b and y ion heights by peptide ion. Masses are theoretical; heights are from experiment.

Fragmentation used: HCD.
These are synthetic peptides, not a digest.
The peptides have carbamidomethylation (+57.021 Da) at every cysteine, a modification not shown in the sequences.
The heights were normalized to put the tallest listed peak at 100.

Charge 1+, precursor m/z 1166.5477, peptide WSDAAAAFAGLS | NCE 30
1) (673.2940,100%) (b7)
2) (602.2569,83%) (b6)
3) (531.2198,51%) (b5)
4) (820.3624,51%) (b8)
5) (389.1456,47%) (b3)
6) (460.1827,47%) (b4)
7) (891.3995,21%) (b9)
8) (948.4210,18%) (b10)
9) (494.2609,11%) (y5)
10) (1061.5051,10%) (b11)

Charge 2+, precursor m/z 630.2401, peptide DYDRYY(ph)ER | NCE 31
1) (572.7266,100%) (y7²⁺)
2) (433.6815,43%) (y5²⁺)
3) (175.1190,20%) (y1)
4) (710.2545,16%) (y4)
5) (1085.3612,10%) (b7)
6) (491.1949,9%) (y6²⁺)
7) (547.1912,7%) (y3)
8) (550.2256,6%) (b4)
9) (956.3186,6%) (b6)
10) (279.0975,5%) (b2)
11) (713.2889,4%) (b5)
12) (304.1616,2%) (y2)
13) (394.1245,2%) (b3)

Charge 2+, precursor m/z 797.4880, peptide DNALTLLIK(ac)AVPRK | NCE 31
1) (1180.7776,100%) (y10)
2) (301.1143,89%) (b3)
3) (966.6459,80%) (y8)
4) (853.5618,78%) (y7)
5) (400.2667,61%) (y3)
6) (740.4777,58%) (y6)
7) (1079.7300,55%) (y9)
8) (230.0771,53%) (b2)
9) (570.3722,36%) (y5)
10) (499.3351,21%) (y4)
11) (1293.8617,19%) (y11)
12) (515.2460,16%) (b5)
13) (628.3301,13%) (b6)
14) (414.1983,12%) (b4)
15) (590.8925,10%) (y10²⁺)
16) (741.4141,10%) (b7)
17) (647.4344,8%) (y11²⁺)
18) (682.9530,6%) (y12²⁺)
19) (540.3686,5%) (y9²⁺)
20) (483.8266,4%) (y8²⁺)
21) (1024.6038,4%) (b9)
22) (303.2139,2%) (y2)
23) (1095.6409,2%) (b10)
24) (1364.8988,2%) (y12)

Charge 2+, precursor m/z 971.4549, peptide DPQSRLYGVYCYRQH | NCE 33
1) (913.9414,100%) (y14²⁺)
2) (156.0768,6%) (y1)
3) (893.9201,3%) (b14²⁺)
4) (1082.4836,3%) (y8)
5) (829.8908,1%) (b13²⁺)
6) (865.4150,1%) (y13²⁺)
7) (926.3937,1%) (y6)

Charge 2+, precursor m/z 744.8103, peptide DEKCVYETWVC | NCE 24
1) (179.0485,100%) (y1)
2) (278.1169,79%) (y2)
3) (1211.5038,29%) (b9)
4) (1025.4244,23%) (b8)
5) (1310.5721,23%) (b10)
6) (632.2708,18%) (b5)
7) (924.3768,16%) (b7)
8) (464.1962,15%) (y3)
9) (795.3342,13%) (b6)
10) (565.2439,12%) (y4)
11) (606.2555,11%) (b9²⁺)
12) (655.7897,7%) (b10²⁺)
13) (857.3498,7%) (y6)
14) (513.2159,6%) (b8²⁺)
15) (694.2865,6%) (y5)
16) (533.2025,4%) (b4)
17) (245.0768,3%) (b2)
18) (373.1718,3%) (b3)
19) (1244.5438,2%) (y9)